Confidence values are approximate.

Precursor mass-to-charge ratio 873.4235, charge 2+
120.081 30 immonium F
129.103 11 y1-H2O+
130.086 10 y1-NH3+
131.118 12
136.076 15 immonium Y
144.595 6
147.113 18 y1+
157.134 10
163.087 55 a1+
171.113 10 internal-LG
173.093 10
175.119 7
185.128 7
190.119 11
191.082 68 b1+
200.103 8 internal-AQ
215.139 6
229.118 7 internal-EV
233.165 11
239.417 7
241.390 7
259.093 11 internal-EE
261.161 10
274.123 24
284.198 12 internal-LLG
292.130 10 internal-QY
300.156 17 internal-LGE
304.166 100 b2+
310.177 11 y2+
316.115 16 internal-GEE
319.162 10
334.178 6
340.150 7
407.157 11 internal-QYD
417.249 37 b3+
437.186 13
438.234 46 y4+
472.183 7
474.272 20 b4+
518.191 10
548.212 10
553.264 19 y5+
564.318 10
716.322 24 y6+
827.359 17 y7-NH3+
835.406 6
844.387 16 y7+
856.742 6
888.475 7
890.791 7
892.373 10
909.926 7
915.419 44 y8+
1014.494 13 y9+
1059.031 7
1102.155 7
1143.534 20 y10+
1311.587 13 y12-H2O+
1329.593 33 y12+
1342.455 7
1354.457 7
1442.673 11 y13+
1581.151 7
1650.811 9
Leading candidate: [Carbamyl]-FLLGEEVAQYDGAYK (prob. 99%)
Chemical formula: C80H116N18O26
Theoretical neutral mass: 1744.8308 Da
Mass error: +0.9 ppm
Backbone bonds with an ion: 13 of 14
Source protein: Pyruvate dehydrogenase E1 component subunit beta, mitochondrial (PDHB, P11177)
Protein positions: 54-68
Neutral mass: 1744.832 Da
Residues the ladder does not order: G12-A13

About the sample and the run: This sample is of Homo sapiens origin. Sample conditions: clinical group: histologically normal; time: adult; material: CD4+ T cells; extract: basic reversed-phase peptide fractionation; method: basic reversed-phase fractionation, LTQ Orbitrap Elite; fraction: 11. Frag. method: HCD.